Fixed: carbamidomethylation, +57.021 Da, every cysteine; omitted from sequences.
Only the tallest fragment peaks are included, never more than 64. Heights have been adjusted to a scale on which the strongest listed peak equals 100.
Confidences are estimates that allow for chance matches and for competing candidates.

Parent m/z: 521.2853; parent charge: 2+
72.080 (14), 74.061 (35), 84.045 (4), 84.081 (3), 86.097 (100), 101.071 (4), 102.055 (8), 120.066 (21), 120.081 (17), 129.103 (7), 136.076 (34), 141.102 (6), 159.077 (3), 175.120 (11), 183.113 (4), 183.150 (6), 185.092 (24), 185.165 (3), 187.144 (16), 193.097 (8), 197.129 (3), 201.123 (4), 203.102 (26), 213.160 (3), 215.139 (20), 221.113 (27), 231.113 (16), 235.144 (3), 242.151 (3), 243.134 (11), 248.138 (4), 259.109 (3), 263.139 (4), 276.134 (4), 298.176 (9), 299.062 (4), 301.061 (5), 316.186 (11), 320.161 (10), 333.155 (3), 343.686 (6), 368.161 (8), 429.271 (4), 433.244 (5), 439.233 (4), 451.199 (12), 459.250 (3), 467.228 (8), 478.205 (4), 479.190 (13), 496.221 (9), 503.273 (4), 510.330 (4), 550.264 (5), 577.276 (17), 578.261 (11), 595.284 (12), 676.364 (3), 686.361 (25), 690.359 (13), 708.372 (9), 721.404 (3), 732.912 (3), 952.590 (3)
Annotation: y1 +T at 120.066; y2 +T at 221.113; b2 +QF at 276.134; b3 +G at 333.155; b4 +Y at 496.221; b5 +V at 595.284; b6 +I at 708.372; y1-18 at 102.055; y2-18 at 203.102; y3-18 at 316.186; y4-18 at 429.271; b2-17 at 259.109; b4-18 at 478.205; b4-17 at 479.190; b5-18 at 577.276; b5-17 at 578.261; b6-18 at 690.359; a1 at 101.071; a2 at 248.138; internal VI-28 at 185.165; internal LT-28 at 187.144; internal LT-18 at 197.129; internal VI at 213.160; internal LT at 215.139; internal YV-28 at 235.144; internal YV at 263.139; internal GYV at 320.161; internal FGY at 368.161; internal GYVI at 433.244; internal FGYV at 467.228; imm. V at 72.080; imm. T at 74.061; imm. Q-17 at 84.045; imm. L/I at 86.097; imm. F at 120.081; imm. Y at 136.076
Peptide candidates:
1. QFGYVILTT [99%]
Modifications: none; Chemical formula: C50H76N10O14; Precursor error: +1.7 ppm; Share of listed intensity explained: 71%; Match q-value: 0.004; Protein's organism: Sordaria macrospora

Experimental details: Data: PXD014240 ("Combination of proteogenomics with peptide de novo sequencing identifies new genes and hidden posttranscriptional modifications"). The sample comes from Sordaria macrospora. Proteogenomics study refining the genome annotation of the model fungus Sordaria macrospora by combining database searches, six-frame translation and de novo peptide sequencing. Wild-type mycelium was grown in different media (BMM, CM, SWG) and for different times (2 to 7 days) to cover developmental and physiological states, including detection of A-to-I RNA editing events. The sample: strain: R19027 (wild type); genotype: wild type; genome: PRJNA391581; material: mycelium; time: 7 days; medium: BMM liquid medium; method: trypsin digestion, pH 8. Proteolysis was carried out with trypsin.